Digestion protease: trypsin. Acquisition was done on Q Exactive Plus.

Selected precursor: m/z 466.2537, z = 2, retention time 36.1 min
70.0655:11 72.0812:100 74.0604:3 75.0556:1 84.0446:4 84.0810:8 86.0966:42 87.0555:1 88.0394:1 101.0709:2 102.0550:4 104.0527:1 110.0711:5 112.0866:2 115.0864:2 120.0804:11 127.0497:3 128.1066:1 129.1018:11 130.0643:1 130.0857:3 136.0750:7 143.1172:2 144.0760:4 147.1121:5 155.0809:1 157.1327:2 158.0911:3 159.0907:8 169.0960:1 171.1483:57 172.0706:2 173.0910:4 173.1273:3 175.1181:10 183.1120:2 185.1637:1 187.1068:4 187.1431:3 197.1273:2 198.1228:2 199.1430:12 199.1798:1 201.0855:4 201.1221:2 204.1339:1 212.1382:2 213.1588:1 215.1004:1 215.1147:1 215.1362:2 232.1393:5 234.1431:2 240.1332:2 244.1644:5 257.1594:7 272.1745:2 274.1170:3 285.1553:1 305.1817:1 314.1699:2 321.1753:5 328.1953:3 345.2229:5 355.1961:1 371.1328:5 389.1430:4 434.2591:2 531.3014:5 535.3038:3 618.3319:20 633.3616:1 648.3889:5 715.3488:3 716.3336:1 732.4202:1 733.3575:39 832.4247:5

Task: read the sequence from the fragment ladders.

Precursor (2+) at m/z 466.2537: neutral mass 930.493 Da.

With water plus a proton (19.018) as the starting point, the y ladder from the C-terminus reads:
y1 175.1181: +156.1003 = R
y2 232.1393: +57.0212 = G
y3 345.2229: +113.0836 = L/I
y4 531.3014: +186.0785 = W
y5 618.3319: +87.0305 = S
y6 733.3575: +115.0256 = D
y7 832.4247: +99.0672 = V
Between the last y ion and the whole peptide (MH+): 99.08 = V

The b series goes from the N-terminus, and its starting value is a proton (1.007):
b2 199.1430: +198.1357 = perhaps V + V
b3 314.1699: +115.0269 = D

The assignment is VVDSWIGR, and calculation gives its mass as 930.492 Da. The steps do not tell L from I, so the letters chosen there are not shown by the ladders.

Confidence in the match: secure
Peak identities:
- imm(V), 72.0812
- imm(L/I), 86.0966
- imm(D), 88.0394
- imm(R-NH3), 112.0866
- y1-NH3, 158.0911
- imm(W), 159.0907
- a2, 171.1483
- y1, 175.1181
- int. VD-CO, 187.1068
- b2, 199.1430
- int. VD, 215.1004
- y2-NH3, 215.1147
- y2, 232.1393
- int. SW, 274.1170
- b3, 314.1699
- y3-NH3, 328.1953
- y3, 345.2229
- int. DSW-H2O, 371.1328
- int. DSW, 389.1430
- y4, 531.3014
- y5, 618.3319
- y6-H2O, 715.3488
- y6-NH3, 716.3336
- y6, 733.3575
- y7, 832.4247